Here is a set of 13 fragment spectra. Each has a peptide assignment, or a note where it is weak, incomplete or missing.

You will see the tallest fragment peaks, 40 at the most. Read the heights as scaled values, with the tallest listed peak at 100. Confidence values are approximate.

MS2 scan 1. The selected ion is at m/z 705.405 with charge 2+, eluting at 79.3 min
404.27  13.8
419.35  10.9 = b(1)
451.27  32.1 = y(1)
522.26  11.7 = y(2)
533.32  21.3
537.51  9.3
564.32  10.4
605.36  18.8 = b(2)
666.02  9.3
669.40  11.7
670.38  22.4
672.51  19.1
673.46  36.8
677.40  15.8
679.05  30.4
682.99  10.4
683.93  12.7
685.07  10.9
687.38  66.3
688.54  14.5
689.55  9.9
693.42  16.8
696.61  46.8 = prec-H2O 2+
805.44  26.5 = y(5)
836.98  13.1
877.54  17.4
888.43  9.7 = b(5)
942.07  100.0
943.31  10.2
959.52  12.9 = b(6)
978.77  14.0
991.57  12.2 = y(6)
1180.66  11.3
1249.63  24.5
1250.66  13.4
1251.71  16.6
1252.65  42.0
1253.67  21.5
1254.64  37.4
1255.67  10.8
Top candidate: (+304.21)-NWPGEAK(+304.21)
Certainty: 25%
Alternatives: something else (75%)

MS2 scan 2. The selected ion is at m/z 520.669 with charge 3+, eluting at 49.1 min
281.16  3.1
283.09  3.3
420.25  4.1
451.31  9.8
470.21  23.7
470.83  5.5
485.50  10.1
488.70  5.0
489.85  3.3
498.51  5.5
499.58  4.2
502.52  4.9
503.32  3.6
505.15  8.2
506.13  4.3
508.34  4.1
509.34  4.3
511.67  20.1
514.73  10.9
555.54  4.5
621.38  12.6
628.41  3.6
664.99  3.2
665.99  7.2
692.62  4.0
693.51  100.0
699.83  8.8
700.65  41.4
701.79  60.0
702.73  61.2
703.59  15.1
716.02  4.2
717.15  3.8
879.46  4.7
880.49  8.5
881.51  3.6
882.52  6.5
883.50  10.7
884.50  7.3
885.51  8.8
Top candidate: unassigned

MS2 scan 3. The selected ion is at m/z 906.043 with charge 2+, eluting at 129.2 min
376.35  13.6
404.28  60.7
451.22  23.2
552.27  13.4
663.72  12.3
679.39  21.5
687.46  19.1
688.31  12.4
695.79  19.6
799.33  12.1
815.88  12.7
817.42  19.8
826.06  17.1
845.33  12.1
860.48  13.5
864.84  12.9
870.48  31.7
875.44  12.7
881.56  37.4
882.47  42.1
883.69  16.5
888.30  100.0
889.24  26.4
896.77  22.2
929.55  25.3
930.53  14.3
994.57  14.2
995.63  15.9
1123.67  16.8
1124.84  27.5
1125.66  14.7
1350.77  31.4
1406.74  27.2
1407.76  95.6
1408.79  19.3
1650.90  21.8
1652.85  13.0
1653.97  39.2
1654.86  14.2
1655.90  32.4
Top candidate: no confident match

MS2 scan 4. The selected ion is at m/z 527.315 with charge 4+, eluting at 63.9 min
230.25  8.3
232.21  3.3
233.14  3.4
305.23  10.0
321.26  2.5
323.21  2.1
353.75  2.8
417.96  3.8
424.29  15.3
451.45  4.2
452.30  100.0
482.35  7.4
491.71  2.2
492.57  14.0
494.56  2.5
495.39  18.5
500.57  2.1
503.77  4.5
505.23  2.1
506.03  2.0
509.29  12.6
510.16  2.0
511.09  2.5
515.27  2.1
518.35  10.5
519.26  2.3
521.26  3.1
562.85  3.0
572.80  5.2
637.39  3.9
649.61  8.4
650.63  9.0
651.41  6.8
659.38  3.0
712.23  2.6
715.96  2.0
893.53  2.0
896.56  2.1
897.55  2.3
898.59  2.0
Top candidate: no confident match

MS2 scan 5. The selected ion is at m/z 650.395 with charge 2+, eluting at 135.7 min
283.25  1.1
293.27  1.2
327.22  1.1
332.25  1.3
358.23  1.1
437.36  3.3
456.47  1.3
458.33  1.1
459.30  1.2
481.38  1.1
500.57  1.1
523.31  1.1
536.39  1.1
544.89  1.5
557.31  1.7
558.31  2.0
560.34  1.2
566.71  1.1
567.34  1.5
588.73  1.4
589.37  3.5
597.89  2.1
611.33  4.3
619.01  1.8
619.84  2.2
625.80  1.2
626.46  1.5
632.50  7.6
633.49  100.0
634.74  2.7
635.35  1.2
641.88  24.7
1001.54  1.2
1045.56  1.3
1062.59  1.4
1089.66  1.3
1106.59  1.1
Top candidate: unknown

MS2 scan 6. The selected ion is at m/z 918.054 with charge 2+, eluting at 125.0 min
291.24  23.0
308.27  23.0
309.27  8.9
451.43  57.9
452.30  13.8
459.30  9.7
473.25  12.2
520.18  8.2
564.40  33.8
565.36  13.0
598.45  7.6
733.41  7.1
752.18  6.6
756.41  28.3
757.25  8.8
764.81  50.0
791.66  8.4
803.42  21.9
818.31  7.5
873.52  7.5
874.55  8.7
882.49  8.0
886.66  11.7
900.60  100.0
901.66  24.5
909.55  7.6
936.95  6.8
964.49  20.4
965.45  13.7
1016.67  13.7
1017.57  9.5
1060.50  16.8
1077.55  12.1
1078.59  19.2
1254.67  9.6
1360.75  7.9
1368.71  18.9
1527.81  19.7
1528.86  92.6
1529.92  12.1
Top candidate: no peptide assigned

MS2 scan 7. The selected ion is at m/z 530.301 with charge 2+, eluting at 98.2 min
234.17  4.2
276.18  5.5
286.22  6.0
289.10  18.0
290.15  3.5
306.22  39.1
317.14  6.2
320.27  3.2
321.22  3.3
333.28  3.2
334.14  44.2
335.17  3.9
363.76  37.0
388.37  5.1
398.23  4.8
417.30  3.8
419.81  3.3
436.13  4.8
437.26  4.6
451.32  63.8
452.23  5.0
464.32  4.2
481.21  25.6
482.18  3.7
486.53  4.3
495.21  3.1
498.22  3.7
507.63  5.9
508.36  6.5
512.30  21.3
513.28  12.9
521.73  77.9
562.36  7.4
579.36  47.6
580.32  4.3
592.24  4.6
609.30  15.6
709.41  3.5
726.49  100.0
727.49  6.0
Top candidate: no reliable match

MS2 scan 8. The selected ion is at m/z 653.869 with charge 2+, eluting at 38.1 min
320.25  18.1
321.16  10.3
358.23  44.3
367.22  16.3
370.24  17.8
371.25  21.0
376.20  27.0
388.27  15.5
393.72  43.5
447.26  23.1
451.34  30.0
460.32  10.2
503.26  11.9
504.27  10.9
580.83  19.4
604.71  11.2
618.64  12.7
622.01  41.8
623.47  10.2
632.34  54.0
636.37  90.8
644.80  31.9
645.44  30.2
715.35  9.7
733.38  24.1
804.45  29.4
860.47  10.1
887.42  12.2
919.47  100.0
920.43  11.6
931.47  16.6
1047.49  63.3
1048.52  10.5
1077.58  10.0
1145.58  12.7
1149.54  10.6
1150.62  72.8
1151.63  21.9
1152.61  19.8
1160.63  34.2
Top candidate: unknown

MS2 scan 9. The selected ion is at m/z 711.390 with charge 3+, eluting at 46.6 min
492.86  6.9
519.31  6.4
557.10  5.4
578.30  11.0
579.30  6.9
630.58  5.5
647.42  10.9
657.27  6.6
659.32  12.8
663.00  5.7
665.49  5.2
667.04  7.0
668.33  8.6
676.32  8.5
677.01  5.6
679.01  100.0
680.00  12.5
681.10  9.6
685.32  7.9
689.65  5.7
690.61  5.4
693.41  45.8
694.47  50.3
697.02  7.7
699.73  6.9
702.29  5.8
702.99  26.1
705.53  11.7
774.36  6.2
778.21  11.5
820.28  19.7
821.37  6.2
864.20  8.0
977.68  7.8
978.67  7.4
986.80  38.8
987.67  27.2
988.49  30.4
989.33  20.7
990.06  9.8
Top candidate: no reliable match

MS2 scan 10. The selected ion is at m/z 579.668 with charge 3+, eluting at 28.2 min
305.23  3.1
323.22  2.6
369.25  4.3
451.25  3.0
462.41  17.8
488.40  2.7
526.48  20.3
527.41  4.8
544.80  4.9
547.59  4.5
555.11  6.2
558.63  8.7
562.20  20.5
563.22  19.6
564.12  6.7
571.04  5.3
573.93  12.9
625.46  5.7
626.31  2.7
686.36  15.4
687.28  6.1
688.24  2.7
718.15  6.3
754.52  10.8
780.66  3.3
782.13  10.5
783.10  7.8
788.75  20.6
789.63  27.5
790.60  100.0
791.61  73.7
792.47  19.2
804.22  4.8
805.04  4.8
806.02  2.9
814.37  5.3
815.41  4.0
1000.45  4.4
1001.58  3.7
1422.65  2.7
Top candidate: unknown

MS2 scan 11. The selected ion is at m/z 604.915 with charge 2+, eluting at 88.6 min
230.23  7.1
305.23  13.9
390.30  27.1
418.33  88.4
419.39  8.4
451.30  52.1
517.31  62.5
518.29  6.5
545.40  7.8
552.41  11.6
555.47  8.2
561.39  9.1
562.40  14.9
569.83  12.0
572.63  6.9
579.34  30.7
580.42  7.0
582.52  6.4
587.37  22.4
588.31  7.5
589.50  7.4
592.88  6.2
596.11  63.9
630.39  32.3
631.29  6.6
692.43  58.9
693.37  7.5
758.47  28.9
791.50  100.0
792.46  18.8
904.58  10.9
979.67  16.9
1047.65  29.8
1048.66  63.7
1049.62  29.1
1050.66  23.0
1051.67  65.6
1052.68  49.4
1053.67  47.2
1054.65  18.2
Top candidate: no reliable match

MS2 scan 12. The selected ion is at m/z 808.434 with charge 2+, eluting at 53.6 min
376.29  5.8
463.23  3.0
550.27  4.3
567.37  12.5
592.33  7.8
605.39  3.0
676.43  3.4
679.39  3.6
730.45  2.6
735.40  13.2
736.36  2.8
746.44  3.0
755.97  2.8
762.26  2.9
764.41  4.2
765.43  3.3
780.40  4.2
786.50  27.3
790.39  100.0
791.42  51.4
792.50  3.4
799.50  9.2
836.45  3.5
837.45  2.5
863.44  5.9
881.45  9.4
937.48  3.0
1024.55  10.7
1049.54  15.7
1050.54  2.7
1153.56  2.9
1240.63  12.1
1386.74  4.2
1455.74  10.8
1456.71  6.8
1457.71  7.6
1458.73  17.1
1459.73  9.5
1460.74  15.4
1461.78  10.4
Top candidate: unidentified

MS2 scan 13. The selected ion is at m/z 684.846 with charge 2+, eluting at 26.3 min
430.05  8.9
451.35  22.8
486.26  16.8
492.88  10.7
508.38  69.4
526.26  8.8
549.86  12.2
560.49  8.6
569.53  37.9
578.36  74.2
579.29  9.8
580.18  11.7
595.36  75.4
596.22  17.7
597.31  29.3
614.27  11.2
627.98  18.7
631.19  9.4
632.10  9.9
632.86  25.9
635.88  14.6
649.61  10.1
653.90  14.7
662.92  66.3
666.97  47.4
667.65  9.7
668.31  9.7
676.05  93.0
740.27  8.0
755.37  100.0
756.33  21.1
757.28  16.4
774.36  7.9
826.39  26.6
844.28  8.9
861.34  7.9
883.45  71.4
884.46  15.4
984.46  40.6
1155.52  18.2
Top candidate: unidentified

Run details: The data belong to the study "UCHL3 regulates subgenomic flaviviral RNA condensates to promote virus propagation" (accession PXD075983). The sample under study is from Homo sapiens. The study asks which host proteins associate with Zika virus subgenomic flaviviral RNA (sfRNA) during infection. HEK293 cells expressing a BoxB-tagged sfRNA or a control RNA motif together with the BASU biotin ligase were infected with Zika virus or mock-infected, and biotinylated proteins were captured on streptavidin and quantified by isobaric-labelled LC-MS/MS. Experimental condition: strain: HEK293; material: streptavidin pulldown of cell lysate; extract: biotinylated proteins (BASU proximity labelling, streptavidin enrichment); mixed conditions: ZIKV sfRNA-BoxB or control RNA motif, Zika virus or mock infection. Cleaved with trypsin. Spectra from Q Exactive HF, fragmentation method CID. Fragment masses are of low resolution, good to about 0.5 m/z.